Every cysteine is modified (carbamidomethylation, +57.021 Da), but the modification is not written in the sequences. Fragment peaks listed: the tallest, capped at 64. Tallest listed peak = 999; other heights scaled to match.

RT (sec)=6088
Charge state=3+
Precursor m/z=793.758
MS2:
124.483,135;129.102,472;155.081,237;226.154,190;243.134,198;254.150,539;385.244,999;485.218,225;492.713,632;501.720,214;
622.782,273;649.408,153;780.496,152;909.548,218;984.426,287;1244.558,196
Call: M(ox)SHISTGGGASLELLEGKPLPGVL (90%)
Mods: oxidation on M1
Molecular formula: C104H175N27O34S
Theoretical neutral mass: 2378.2515 Da
Explained intensity: 85%
Precursor neutral mass: 2378.252 Da
Order not shown by the fragments: M1-I4, S5-S11, L12-E13, G17-L20, P21-L24
Assigned peaks:
155.081  internal PG
226.154  internal KP
243.134  internal LE
254.150  internal PGV
385.244  y4
485.218  b4
492.713  b11-H2O^2
501.720  b11^2
622.782  b13^2
780.496  y8
909.548  y9
984.426  b11-H2O
1244.558  b13

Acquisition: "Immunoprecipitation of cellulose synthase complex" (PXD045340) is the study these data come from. This sample is of Arabidopsis thaliana origin. The sample: material: seedlings; genotype: expressing LTi6b-GFP; treatment: control bait LTi6b-GFP; time: 10 days old; extract: GFP-Trap immunoprecipitation, on-bead trypsin digest. Digestion: trypsin. The instrument was Q Exactive, and the fragmentation method was HCD.